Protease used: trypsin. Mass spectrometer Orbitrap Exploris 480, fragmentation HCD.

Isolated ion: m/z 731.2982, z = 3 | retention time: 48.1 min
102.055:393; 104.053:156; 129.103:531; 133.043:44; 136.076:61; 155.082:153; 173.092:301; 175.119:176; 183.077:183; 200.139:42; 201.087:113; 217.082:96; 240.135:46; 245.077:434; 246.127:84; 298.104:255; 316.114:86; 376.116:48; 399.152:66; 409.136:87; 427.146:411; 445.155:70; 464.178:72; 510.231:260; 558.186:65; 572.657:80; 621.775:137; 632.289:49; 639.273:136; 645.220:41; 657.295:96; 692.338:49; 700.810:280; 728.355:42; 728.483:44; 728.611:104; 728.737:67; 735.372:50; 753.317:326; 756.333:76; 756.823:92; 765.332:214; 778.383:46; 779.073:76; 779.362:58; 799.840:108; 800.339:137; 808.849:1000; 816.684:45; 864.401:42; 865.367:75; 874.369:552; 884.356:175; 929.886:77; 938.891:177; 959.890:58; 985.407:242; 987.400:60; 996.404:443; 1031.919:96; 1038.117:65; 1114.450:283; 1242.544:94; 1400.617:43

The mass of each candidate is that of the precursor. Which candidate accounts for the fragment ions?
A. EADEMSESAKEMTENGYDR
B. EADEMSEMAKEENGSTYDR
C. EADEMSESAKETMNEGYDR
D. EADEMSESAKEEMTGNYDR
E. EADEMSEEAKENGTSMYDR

C; EADEMSESAKETMNEGYDR. Matched ions (b and y): 19 for A, 12 for B, 21 for C, 17 for D and 12 for E.

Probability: 99%
Marked peaks:
- 175.119: y1
- 510.231: y4
- 639.273: y5
- 753.317: y6
- 884.356: y7
- 985.407: y8
- 1114.450: y9
- 1242.544: y10
- 621.775: y10(2+)
- 657.295: y11(2+)
- 1400.617: y12
- 700.810: y12(2+)
- 765.332: y13(2+)
- 808.849: y14(2+)
- 874.369: y15(2+)
- 938.891: y16(2+)
- 996.404: y17(2+)
- 1031.919: y18(2+)
- 201.087: b2
- 316.114: b3
- 445.155: b4
- 756.333: y13-18(2+)
- 756.823: y13-17(2+)
- 799.840: y14-18(2+)
- 800.339: y14-17(2+)
- 865.367: y15-18(2+)
- 929.886: y16-18(2+)
- 987.400: y17-18(2+)
- 183.077: b2-18
- 298.104: b3-18
- 427.146: b4-18
- 558.186: b5-18
- 645.220: b6-18
- 102.055: a1
- 173.092: a2
- 200.139: AK internal
- 217.082: SE internal
- 245.077: DE internal
- 376.116: DEM internal
- 464.178: NEGY internal
- 104.053: imm. M
- 136.076: imm. Y